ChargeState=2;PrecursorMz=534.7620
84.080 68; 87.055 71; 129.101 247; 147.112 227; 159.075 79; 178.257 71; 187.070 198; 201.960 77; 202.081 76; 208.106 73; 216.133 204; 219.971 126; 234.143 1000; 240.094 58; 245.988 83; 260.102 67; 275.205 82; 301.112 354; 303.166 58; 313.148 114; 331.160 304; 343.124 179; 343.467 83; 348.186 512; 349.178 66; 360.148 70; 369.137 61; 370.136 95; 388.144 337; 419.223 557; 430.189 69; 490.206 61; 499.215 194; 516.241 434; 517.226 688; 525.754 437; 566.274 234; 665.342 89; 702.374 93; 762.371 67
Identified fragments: 147.112 (y1+) | 234.143 (y2+) | 566.274 (y6+) | 665.342 (y7+) | 129.101 (y1-H2O+) | 216.133 (y2-H2O+) | 525.754 (p-H2O++) | 84.080 (Imm-K-NH3)
Sequence: QSSTVSSTGSK
Estimated confidence: 90%
PTMs: none
Theoretical neutral mass: 1067.5095 Da
Precursor mass error: -0.0 ppm
Share of listed intensity explained: 31%
Cleavages seen: 4 of 10
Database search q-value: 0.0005
Precursor neutral mass: 1067.509 Da

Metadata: Sample conditions: organism: Saccharomyces cerevisiae. The proteins underwent trypsin digestion. MS2 fragmentation method: HCD.